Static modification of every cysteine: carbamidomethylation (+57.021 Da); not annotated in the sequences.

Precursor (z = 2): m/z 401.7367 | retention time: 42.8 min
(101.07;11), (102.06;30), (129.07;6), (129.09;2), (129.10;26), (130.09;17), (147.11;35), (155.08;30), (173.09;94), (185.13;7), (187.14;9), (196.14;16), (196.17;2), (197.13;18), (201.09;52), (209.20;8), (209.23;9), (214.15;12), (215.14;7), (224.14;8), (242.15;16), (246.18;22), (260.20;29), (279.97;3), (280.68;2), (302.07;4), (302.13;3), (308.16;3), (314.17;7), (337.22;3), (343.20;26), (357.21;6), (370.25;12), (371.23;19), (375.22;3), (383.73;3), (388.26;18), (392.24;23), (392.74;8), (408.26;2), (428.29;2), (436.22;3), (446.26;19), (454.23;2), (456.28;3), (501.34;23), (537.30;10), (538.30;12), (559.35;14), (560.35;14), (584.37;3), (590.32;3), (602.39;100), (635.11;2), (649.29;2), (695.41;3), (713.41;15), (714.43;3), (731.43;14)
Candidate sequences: {"AETLQLK": "99%"}
PTMs: none
Elemental formula: C35H63N9O12
Backbone bonds with an ion: 6 of 6
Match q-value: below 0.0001
Source protein: Peptide ABC transporter permease (BSQ49_01070, A0A3S6QMB8)
Location: 223-229
Organism: Liquorilactobacillus hordei
Precursor neutral mass: 801.459 Da
Order taken from the database: none
What each peak is:
147.11,y1
260.20,y2
388.26,y3
501.34,y4
602.39,y5
731.43,y6
201.09,b2
302.13,b3
129.10,y1-H2O
130.09,y1-NH3
370.25,y3-H2O
371.23,y3-NH3
584.37,y5-H2O
713.41,y6-H2O
357.21,y6-H2O 2+
173.09,a2
187.14,internal TL-CO
197.13,internal TL-H2O
214.15,internal LQ-CO
215.14,internal TL
242.15,internal LQ
343.20,internal TLQ
456.28,internal TLQL
101.07,immonium Q
102.06,immonium E

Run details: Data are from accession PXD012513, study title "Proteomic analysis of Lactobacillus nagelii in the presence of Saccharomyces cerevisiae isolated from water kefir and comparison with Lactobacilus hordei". Experimental condition: organism: Liquorilactobacillus hordei; strain: TMW 1.1822; material: whole culture cells; treatment: none (single culture); time: 10 hour; medium: water kefir medium. Protease used: trypsin. Spectra from Q Exactive HF, fragmentation method HCD.